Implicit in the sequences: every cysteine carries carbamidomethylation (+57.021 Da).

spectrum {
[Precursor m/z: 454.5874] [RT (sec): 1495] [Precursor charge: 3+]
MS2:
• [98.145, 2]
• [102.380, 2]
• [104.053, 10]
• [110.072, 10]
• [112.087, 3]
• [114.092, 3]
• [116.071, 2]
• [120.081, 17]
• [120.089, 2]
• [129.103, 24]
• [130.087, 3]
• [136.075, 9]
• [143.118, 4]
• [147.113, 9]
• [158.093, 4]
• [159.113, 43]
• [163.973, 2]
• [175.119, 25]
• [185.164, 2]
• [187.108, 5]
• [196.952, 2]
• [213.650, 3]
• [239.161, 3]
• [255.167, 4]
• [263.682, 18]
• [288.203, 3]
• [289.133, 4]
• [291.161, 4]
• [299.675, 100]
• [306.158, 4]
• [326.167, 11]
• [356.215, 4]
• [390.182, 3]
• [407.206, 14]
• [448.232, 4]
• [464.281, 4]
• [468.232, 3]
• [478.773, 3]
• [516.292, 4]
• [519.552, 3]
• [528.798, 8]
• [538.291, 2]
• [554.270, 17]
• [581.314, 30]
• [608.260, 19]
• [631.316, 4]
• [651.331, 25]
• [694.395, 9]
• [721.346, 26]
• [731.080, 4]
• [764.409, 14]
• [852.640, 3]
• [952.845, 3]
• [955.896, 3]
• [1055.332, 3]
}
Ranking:
  LRRGDLPFTMR | 0.99
PTMs: none | Elemental formula: C59H100N20O15S | Monoisotopic mass: 1360.7398 Da | Backbone bonds with an ion: 7 of 10 | Neutral mass: 1360.740 Da | Residues whose order the peaks leave open: L1-R3, G4-D5
Identified fragments:
mz,ion
104.053,Imm-M
112.087,Imm-R-NH3
120.081,Imm-F
158.093,y_1-NH3
175.119,y_1
213.650,b_3++
289.133,y_2-NH3
291.161,b_5-NH3++
299.675,b_5++
306.158,y_2
326.167,y_5++
356.215,b_6++
390.182,y_3-NH3
407.206,y_3
528.798,b_9++
554.270,y_4
581.314,b_5-NH3
651.331,y_5
694.395,b_6-NH3
764.409,y_6

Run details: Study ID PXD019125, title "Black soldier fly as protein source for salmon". Taxon: Salmo salar. Recorded for this sample: material: skin mucus; time: 7 weeks of feeding. Digestion was done with trypsin. Fragment spectra were generated by HCD and measured on Q Exactive.